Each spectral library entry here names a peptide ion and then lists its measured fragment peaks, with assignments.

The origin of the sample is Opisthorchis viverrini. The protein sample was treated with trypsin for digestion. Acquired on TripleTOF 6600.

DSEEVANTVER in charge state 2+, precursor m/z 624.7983
<102.061, 133>
<175.114, 133> y1
<185.057, 218> b2-H2O
<241.081, 134>
<259.097, 133>
<314.095, 351> b3-H2O
<332.099, 218> b3
<358.152, 133> int EEV
<403.236, 133> y3
<404.183, 133>
<440.261, 133>
<461.147, 599> b4
<504.279, 333> y4
<515.217, 218>
<560.234, 534> b5
<618.301, 599> y5
<618.347, 333>
<672.325, 200> y6-NH3
<689.335, 866>
<689.359, 999> y6
<689.399, 200>
<690.399, 401>
<722.340, 266>
<722.410, 134>
<788.405, 666> y7
<788.453, 484>
<917.474, 599> y8
<937.415, 133>
<946.404, 151>
<993.486, 191>
<1046.504, 151> y9
<1230.559, 191>
<1489.699, 117>
How sure: 90%